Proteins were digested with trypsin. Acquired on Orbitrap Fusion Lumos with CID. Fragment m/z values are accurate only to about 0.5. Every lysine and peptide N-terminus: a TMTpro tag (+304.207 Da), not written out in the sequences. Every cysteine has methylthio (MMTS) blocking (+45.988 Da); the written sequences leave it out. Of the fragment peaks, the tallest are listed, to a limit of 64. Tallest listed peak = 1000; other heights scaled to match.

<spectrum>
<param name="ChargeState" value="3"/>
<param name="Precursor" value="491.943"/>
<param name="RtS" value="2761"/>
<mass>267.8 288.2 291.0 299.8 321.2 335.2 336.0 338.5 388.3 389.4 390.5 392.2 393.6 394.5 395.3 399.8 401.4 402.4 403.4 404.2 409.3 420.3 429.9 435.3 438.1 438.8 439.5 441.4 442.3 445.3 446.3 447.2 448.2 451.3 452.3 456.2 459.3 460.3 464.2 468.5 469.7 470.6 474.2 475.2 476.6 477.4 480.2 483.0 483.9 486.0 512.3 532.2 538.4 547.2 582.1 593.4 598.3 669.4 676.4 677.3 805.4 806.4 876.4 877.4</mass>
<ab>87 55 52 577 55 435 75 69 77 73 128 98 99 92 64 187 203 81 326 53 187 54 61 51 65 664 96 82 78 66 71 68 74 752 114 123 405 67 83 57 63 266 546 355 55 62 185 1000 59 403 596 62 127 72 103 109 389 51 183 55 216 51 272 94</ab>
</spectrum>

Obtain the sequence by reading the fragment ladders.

Converting the precursor at m/z 491.943 (3+) to neutral mass gives 1472.807 Da.

Reading the y ions from the C-terminus, with water plus a proton (19.018) as the start:
y1 451.3: +432.3 = K(+304.21)
y2 598.3: +147.0 = a gap consistent with F, or M(+15.99)
y3 669.4: +71.1 = A
Gap from the last y ion to MH+: 804.4 = a stretch that the mass alone does not identify

From the N-terminus, the b series, with one proton (1.007) as its origin:
b2 547.2: +546.2 = a gap that fits E + L/I, or N + Q, after taking off the terminal +304.21 (order open)
b3 676.4: +129.2 = E
b4 805.4: +129.0 = E
b5 876.4: +71.0 = A
From: last b ion; to: whole peptide (MH+ - H2O); difference: 579.4 = a gap that fits F + K(+304.21), or K(+304.21) + M(+15.99) (order open)

These singly charged ions give only part of the sequence: [546.2]EEA[147.0]K.

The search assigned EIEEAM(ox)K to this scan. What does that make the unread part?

Gap 546.2 -> (tmtpro)-EI (546.334)
Gap 147.0 -> M(ox) (147.035)
The peptide's calculated mass is 1472.804 Da.

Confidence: confident, 99%
Explained peaks:
m/z 451.3: y1
m/z 438.8: b5²⁺
m/z 512.3: b6²⁺
m/z 299.8: y2²⁺
m/z 335.2: y3²⁺
m/z 486.0: precursor-H2O³⁺
m/z 598.3: y2
m/z 403.4: b4²⁺
m/z 876.4: b5
m/z 805.4: b4
m/z 399.8: y4²⁺
m/z 676.4: b3
m/z 452.3: y1 iso1
m/z 877.4: b5 iso1
m/z 464.2: y5²⁺
m/z 547.2: b2
m/z 677.3: b3 iso1
m/z 669.4: y3
m/z 806.4: b4 iso1